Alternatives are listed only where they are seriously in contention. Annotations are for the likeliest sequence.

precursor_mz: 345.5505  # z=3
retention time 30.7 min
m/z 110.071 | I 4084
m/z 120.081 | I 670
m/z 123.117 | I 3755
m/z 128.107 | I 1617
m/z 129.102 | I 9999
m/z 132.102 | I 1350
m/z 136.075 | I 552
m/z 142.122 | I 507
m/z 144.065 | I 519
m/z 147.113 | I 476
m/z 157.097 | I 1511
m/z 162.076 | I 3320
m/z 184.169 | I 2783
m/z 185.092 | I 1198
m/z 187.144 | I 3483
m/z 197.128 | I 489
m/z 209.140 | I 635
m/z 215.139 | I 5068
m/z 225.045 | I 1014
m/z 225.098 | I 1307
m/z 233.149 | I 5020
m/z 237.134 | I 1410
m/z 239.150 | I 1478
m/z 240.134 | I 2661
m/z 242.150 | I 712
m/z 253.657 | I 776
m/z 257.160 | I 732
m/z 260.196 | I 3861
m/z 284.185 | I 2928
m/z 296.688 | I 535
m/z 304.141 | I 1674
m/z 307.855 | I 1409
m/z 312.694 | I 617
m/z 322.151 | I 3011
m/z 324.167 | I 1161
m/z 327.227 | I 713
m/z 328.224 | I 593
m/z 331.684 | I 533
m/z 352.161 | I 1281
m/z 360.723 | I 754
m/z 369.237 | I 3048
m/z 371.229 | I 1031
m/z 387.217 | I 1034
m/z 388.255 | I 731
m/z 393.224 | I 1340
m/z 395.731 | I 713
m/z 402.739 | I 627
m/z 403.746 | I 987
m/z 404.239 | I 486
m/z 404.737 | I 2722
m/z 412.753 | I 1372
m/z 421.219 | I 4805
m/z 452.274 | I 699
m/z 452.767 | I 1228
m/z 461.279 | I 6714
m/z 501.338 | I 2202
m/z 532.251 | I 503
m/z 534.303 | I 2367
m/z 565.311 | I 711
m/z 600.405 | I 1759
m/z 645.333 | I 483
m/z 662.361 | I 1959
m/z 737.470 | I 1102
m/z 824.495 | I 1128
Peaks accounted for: 110.071 (Imm-H) | 132.102 (y1) | 260.196 (y2) | 304.141 (int. PSH-H2O) | 307.855 (y8^3) | 322.151 (int. PSH) | 324.167 (int. SHV) | 360.723 (y6-NH3^2) | 369.237 (y6^2) | 371.229 (y3-NH3) | 388.255 (y3) | 403.746 (y7-H2O^2) | 404.239 (y7-NH3^2) | 412.753 (y7^2) | 421.219 (int. PSHV) | 452.274 (b8^2) | 452.767 (y8-NH3^2) | 461.279 (y8^2) | 501.338 (y4) | 534.303 (b5) | 600.405 (y5) | 662.361 (int. PSHVIQ) | 737.470 (y6) | 824.495 (y7)
Top hit: IPSHVIQKL (99%)
PTMs: none; Precursor mass error: +1.2 ppm; Bond coverage: 8 of 8; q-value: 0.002; Protein: DNA polymerase iota (POLI, Q9UNA4); Position in protein: 389-397; Protein's organism: Homo sapiens; Neutral mass: 1033.630 Da; Residues whose order the peaks leave open: none

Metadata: The sample material stems from Homo sapiens. Sample details: strain: LP-1; material: cell line MHC class I immunopeptides; extract: 35% acetonitrile C18 elution. No protease was added before measurement. Mass spectrometer Q Exactive, fragmentation HCD.